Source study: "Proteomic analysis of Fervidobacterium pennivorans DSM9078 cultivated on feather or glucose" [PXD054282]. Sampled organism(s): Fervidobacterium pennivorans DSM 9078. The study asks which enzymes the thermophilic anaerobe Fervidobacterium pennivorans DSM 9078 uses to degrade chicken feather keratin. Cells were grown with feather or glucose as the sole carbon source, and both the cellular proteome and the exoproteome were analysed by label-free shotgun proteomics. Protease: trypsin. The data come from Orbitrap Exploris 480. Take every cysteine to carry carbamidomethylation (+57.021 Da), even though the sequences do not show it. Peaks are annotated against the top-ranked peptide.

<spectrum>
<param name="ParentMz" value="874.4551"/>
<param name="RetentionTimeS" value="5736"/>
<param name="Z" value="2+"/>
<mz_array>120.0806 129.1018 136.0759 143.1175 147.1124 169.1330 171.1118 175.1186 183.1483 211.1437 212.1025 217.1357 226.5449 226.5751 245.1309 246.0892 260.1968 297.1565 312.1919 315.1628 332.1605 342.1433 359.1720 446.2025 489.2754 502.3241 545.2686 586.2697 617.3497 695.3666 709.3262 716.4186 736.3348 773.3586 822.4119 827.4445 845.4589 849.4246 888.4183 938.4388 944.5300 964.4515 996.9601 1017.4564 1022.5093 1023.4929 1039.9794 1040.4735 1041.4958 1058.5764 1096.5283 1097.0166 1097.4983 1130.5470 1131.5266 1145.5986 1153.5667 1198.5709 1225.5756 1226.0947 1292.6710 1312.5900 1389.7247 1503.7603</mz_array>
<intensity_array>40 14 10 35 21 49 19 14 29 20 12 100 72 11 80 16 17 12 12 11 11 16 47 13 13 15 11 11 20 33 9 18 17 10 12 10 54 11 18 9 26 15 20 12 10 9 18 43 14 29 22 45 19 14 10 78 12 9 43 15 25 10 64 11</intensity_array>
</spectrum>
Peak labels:
imm(F): 120.0806
y1-H2O: 129.1018
y1: 147.1124
internal NP: 212.1025
a2: 217.1357
b2: 245.1309
internal MN: 246.0892
y2: 260.1968
internal PFS: 332.1605
b3-NH3: 342.1433
b3: 359.1720
internal NPFS: 446.2025
y4: 502.3241
internal PFSNV: 545.2686
b5-NH3: 586.2697
y5: 617.3497
y12++: 695.3666
y6: 716.4186
y7-H2O: 827.4445
y7: 845.4589
y8: 944.5300
y9: 1058.5764
y10: 1145.5986
y11: 1292.6710
y12: 1389.7247
y13: 1503.7603
Best candidate: LMNPFSNVEVDEIIK (prob. 90%)
Modifications: none
Molecular formula: C78H126N18O25S
Monoisotopic mass: 1746.8862 Da
Precursor error: +5.4 ppm
Intensity explained: 52%
Bond coverage: 12 of 14
From protein: Uncharacterized protein (Ferpe_0214, H9UA22)
Location: 164-178
Protein's organism: Fervidobacterium pennivorans